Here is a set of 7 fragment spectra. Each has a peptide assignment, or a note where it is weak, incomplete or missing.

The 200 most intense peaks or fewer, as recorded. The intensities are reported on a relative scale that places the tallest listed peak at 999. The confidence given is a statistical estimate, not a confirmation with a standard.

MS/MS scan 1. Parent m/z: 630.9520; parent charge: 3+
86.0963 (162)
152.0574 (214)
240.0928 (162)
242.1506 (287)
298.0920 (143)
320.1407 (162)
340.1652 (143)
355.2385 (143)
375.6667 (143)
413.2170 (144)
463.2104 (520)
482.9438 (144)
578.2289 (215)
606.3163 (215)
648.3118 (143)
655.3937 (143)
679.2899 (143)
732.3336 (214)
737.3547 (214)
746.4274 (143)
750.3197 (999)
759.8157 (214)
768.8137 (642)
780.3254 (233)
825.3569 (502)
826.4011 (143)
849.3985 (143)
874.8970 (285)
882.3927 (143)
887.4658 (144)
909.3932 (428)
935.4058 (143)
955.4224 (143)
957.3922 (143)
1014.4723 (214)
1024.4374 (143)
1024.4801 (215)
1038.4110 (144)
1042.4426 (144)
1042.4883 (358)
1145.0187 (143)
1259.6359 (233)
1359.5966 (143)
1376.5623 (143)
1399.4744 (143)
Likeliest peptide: AAVLC(cam)FAAESVATDC(cam)QR + a sodium ion in place of a proton (+21.982 Da) (site open)
How sure: high
Runners-up: none
From protein: D-tagatose-1,6-bisphosphate aldolase subunit GatZ (gatZ, Q8X7H4) | Protein's organism: Escherichia coli
Matched peaks: imm L/I 86.10; b3 242.15; b4 355.24; y6++ 375.67; y3 463.21; y4 578.23; y5 679.29; y6 750.32; y13-H2O++ 759.82; y13++ 768.81; y14++ 825.36; y7 849.40; y15++ 874.90; b9 955.42; b10-H2O 1024.44; y12 1376.56

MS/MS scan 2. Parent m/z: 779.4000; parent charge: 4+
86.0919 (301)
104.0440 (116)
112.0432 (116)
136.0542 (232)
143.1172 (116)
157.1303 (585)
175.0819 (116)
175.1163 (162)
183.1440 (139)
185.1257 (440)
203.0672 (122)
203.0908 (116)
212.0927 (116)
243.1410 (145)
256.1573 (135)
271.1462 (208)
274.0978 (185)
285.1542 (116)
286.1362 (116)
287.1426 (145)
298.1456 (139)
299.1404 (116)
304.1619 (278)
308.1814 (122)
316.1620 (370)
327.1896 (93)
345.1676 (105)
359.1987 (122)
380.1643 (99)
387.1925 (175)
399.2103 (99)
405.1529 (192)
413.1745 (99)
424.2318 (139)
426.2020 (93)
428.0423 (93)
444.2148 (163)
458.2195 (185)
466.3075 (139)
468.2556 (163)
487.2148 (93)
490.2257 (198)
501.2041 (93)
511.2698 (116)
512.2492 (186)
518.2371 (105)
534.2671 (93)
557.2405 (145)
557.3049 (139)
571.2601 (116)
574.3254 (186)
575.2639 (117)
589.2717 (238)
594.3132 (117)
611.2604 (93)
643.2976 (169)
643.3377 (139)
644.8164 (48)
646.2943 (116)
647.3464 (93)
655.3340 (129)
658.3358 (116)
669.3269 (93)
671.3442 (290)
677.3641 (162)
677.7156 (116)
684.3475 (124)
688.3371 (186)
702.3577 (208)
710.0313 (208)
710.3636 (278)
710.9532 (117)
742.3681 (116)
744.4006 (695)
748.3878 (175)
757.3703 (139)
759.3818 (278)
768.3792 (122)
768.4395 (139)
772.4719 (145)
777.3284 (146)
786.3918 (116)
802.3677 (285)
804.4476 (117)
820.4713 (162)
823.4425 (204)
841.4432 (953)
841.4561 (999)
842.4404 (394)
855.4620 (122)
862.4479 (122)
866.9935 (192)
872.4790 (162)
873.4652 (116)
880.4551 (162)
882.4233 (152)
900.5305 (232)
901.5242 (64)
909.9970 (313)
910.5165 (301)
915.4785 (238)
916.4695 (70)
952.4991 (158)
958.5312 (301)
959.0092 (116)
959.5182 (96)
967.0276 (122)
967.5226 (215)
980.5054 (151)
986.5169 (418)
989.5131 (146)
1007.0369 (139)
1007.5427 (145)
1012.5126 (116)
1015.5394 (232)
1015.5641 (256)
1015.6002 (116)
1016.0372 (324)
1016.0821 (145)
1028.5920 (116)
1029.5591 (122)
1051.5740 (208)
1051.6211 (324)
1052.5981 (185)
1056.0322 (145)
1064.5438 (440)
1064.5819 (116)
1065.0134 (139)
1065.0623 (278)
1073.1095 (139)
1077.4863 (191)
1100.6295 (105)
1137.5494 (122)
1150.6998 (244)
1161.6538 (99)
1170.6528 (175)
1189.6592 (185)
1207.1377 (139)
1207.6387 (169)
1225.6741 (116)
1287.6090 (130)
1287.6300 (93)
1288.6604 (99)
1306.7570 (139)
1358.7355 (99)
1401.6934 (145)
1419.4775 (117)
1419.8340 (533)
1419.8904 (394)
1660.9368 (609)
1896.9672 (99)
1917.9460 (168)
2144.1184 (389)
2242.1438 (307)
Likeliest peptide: AIMASDLGLNPNSAGS(ph)DIRVPLPPLTEER isolated at M+1
How sure: high
Runners-up: AIMASDLGLNPNS(ph)AGSDIRVPLPPLTEER isolated at M+1 (very low)
The site of the modification is ambiguous.
Modifications: phosphorylation on S16 | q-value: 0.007 | From protein: Ribosome-recycling factor (frr, P0A807) | Protein's organism: Escherichia coli
Matched peaks for the first candidate: y1 175.12; b2 185.13; y2-NH3 287.14; internal PNS 299.14; y2 304.16; internal ASDL 387.19; y4 534.27; b6-H2O 571.26; b6 589.27; y5 647.35; b7-H2O 684.35; b7 702.36; y19+++ 710.03; y19+++ M+1 710.36; y6 744.40; b8 759.38; y7-H2O 823.44; y7 841.44; y7 M+1 842.44; b9 872.48; y17-H3PO4++ 910.00; y16++ 915.48; y18-H3PO4++ 967.03; y18-H3PO4++ M+1 967.52; b10 986.52; y19-H3PO4++ 1015.54; y19-H3PO4++ M+1 1016.04; y9 1051.57; y19-NH3++ 1056.03; y19++ 1064.54; y11 1306.76; y12 1419.83; y15-H3PO4 1660.94; y20-H3PO4 2144.12; y20 2242.14

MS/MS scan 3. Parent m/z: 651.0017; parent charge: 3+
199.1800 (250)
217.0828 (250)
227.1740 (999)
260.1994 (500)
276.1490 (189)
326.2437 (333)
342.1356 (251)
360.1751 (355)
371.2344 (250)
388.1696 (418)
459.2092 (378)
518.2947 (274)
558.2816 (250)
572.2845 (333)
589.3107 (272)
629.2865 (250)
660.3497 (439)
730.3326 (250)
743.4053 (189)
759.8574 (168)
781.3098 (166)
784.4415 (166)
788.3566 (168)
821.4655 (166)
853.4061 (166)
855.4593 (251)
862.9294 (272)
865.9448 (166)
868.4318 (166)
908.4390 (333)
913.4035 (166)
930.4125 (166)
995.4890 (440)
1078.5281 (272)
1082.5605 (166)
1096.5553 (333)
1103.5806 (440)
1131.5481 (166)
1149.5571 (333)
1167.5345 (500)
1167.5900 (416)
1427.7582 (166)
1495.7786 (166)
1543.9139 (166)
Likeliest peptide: IIVACGGAVATSTM(ox)AAEEIK
How sure: moderate
Runners-up: none
Matched peaks: a2 199.18; b2 227.17; y2 260.20; b3 326.24; y3-H2O 371.23; y5-NH3 572.28; y5 589.31; y6 660.35; b9 784.44; b10 855.46; y18++ 862.93; y8 908.44; y9 995.49; y10-H2O 1078.53; y11-H2O 1149.56; y11 1167.53

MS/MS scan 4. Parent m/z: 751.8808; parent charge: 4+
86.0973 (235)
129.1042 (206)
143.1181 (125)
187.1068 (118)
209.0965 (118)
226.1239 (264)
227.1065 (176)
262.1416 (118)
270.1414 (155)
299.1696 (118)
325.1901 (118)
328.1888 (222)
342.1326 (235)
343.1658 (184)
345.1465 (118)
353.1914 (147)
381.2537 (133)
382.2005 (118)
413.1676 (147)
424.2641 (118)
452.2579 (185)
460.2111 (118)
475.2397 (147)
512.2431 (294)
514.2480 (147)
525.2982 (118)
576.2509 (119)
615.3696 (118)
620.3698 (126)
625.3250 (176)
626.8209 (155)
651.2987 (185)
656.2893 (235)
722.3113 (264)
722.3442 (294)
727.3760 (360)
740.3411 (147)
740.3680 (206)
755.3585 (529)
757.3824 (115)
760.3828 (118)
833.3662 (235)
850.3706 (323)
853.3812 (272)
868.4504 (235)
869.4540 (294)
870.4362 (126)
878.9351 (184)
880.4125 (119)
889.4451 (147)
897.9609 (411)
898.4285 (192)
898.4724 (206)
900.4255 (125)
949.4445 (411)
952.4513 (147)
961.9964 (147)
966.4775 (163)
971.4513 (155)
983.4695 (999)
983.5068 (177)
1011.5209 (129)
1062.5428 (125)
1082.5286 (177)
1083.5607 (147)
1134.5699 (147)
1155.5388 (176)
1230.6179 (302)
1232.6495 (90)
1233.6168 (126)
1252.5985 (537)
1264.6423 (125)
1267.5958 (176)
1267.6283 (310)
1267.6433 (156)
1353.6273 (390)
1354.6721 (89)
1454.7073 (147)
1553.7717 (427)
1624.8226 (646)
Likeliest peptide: no confident match

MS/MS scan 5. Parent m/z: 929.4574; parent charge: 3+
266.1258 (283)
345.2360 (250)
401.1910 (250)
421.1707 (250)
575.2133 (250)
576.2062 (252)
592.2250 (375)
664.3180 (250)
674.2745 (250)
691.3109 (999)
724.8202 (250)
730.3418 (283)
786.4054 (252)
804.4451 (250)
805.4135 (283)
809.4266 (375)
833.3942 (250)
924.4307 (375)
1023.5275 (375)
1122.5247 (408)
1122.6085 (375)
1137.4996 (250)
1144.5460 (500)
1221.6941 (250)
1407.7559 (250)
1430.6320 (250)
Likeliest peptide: (cam)-TFDNGVIC(cam)ASEQSVVVVDSVYDAVR
How sure: very low
Runners-up: none
Matched peaks: b3 421.17; b5-NH3 575.21; b5 592.23; b6-NH3 674.27; b6 691.31; y7 809.43; y8 924.43; y9 1023.53; y13 1407.76

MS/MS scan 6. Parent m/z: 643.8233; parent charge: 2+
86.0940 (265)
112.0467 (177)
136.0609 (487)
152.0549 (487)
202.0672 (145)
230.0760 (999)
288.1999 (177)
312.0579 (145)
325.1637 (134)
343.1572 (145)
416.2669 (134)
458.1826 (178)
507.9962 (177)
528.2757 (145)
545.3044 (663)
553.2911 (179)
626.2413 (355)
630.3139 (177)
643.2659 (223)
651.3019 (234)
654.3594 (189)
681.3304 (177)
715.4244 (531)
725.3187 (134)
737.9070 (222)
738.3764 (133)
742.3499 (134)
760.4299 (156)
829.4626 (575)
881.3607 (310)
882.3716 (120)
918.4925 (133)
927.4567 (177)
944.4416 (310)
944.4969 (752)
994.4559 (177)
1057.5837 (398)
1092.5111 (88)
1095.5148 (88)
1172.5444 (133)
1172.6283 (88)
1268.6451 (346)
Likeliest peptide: NN(deam)LDNAVEQLR
How sure: low
Runners-up: N(deam)NLDNAVEQLR (low)
The site of the modification is ambiguous.
From protein: Outer membrane protein TolC (tolC, P02930) | Protein's organism: Escherichia coli
Matched peaks for the first candidate: imm L/I 86.09; b2 230.08; y2 288.20; b3 343.16; y3 416.27; b4 458.18; y4-NH3 528.28; y4 545.30; b6-NH3 626.24; y6 715.42; b7-NH3 725.32; b7 742.35; y7 829.46; y8-NH3 927.46; y8 944.50; y9 1057.58; b10-NH3 1095.51

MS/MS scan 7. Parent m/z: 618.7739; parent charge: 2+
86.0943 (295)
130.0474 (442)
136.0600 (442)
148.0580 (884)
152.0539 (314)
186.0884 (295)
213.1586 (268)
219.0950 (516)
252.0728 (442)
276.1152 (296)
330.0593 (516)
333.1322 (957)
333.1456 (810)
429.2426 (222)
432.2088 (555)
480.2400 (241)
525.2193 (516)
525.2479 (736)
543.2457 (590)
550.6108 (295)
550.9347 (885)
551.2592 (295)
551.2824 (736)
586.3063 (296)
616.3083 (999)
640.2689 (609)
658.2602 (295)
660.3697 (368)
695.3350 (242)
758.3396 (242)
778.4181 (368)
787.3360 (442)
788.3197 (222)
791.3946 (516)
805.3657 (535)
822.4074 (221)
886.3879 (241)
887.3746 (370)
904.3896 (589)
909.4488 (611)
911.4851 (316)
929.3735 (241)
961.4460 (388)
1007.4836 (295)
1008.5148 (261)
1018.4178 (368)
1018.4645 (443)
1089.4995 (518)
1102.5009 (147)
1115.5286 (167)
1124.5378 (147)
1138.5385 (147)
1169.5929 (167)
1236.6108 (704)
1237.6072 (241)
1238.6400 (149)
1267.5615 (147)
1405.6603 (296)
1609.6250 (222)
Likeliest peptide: EGQN(deam)LDFVGGAE
How sure: low
Runners-up: EGQ(deam)NLDFVGGAE (very low)
The site of the modification is ambiguous.
From protein: Large ribosomal subunit protein uL23 (rplW, P0ADZ2) | Protein's organism: Escherichia coli
Matched peaks for the first candidate: imm L/I 86.09; y1-H2O 130.05; y1 148.06; y2 219.10; y3 276.12; y4 333.15; y5 432.21; b5-H2O 525.22; b5 543.25; b6-H2O 640.27; b6 658.26; b7-H2O 787.34; b7-NH3 788.32; b8-H2O 886.39; b8-NH3 887.37; b8 904.39; b10 1018.46; b11 1089.50

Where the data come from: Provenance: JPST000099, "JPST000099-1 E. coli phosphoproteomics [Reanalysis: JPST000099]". Organism: Escherichia coli. Protein digestion was performed with trypsin. For these measurements the instrument was TripleTOF 5600.